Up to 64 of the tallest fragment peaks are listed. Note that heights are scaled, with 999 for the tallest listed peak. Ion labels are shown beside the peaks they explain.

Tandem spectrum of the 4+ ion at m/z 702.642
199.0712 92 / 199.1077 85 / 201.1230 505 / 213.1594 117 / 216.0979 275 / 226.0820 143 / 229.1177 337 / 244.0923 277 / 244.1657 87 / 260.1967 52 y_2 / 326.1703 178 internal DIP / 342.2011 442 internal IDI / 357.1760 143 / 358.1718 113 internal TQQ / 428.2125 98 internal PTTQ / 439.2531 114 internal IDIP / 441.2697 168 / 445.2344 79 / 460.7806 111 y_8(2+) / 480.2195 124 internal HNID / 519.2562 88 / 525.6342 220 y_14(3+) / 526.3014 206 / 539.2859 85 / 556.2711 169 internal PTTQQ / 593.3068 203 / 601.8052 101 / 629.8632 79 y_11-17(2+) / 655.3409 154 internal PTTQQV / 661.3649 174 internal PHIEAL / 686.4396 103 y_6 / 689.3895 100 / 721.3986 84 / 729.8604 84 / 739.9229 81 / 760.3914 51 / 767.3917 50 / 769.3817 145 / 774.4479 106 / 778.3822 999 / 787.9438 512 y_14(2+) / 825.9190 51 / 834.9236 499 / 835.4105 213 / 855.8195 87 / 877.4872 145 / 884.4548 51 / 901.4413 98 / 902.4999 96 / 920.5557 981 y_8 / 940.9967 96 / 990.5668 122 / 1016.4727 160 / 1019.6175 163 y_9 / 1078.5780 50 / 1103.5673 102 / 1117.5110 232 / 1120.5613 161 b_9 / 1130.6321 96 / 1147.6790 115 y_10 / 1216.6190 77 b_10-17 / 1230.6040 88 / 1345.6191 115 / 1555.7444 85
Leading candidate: [+43.0058]-NELKIHNIDIPTTQQVPHIEALLK (confidence 0.45); NELK[+43.0058]IHNIDIPTTQQVPHIEALLK (confidence 0.40)
Localization is not certain.
Protein: Structural maintenance of chromosomes flexible hinge domain-containing protein 1 (SMCHD1, A6NHR9) | Organism: Homo sapiens | Neutral mass: 2806.539 Da

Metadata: organism=Homo sapiens. Conditions of this sample: strain: LoVo. The enzyme used for digestion was trypsin. Peptides were fragmented with HCD.